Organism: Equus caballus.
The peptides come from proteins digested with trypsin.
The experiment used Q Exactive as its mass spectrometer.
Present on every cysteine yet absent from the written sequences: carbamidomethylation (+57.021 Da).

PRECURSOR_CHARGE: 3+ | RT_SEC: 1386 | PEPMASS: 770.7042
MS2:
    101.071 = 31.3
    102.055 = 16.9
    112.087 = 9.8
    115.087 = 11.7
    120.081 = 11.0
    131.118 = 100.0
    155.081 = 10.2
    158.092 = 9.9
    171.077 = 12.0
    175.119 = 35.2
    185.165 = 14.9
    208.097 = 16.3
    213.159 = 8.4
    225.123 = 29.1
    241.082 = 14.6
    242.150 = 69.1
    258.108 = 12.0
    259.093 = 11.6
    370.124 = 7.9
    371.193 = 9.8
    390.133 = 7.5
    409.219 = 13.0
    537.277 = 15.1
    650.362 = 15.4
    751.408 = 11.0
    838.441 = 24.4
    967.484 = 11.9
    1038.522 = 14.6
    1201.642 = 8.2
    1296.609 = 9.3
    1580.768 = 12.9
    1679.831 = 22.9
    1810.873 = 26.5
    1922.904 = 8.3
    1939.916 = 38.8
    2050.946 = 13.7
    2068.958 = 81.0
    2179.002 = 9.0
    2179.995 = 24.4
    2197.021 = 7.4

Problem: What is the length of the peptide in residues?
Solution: Length: 19 residues.

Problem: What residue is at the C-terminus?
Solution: R (arginine).

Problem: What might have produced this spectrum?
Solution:
1) LQEEMVQREEAESTLQSFR (prob. 0.99)

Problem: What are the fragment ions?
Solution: 101.071 is Imm-Q, 102.055 is Imm-E, 112.087 is Imm-R-NH3, 120.081 is Imm-F, 158.092 is y1-NH3+, 175.119 is y1+, 225.123 is b2-NH3+, 241.082 is int(EE-H2O), 242.150 is b2+, 258.108 is int(QE), 259.093 is int(EE), 371.193 is b3+, 390.133 is int(EEM), 409.219 is y3+, 537.277 is y4+, 650.362 is y5+, 751.408 is y6+, 838.441 is y7+, 967.484 is y8+, 1038.522 is y9+, 1296.609 is y11+, 1580.768 is y13+, 1679.831 is y14+, 1810.873 is y15+, 1922.904 is y16-NH3+, 1939.916 is y16+, 2050.946 is y17-H2O+, 2068.958 is y17+, 2179.002 is y18-H2O+, 2179.995 is y18-NH3+, 2197.021 is y18+

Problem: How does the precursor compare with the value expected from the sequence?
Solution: Theoretical m/z = 770.7059, thus error = -2.2 ppm.

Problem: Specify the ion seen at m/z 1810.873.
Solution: The ion y15+ gives the peak at m/z 1810.873; it corresponds to the last 15 residues (MVQREEAESTLQSFR), charge 1+.

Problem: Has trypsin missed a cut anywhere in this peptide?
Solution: 1 missed, following R8.